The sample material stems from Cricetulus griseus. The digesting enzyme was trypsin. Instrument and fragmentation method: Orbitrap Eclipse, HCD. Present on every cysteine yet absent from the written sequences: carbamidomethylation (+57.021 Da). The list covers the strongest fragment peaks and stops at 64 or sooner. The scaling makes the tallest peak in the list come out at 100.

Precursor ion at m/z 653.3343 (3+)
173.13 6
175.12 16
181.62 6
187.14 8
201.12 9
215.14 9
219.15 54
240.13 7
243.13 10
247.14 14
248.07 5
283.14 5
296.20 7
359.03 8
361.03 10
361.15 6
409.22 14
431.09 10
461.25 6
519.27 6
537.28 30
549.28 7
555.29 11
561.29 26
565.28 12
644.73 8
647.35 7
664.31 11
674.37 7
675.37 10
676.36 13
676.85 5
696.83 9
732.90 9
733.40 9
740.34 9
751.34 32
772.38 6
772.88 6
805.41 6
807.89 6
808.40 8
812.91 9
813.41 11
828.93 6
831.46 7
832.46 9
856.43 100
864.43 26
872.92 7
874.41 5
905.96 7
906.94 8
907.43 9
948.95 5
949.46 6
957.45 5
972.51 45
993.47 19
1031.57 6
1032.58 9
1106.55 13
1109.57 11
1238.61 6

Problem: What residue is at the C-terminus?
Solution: R, arginine.

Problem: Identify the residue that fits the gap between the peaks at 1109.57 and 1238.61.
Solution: Difference 129.04, in line with glutamate (E) (residue mass 129.04).

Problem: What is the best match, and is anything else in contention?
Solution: FVSCLLEHPEVSVTGAGR - 0.99

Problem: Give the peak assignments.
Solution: 175.12 [y1+], 461.25 [y5+], 647.35 [y7+], 972.51 [y10+], 1109.57 [y11+], 555.29 [y11++], 1238.61 [y12+], 732.90 [y14++], 812.91 [y15++], 856.43 [y16++], 905.96 [y17++], 247.14 [b2+], 219.15 [a2+], 361.15 [internal SCL], 733.40 [y14++ 13C], 813.41 [y15++ 13C]

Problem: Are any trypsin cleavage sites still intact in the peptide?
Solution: There are none.

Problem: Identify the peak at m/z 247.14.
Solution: The signal at m/z 247.14 is annotated b2+: the first 2 residues (FV), charge 1+.

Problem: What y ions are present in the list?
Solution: y1, y5, y7, y10, y11, y12, y14, y15, y16 and y17.

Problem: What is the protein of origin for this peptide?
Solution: Rab3 GTPase-activating protein catalytic subunit (Rab3gap1, A0A8C2QMQ4), residues 870 to 887; the same sequence is also encoded elsewhere (other genes: 1).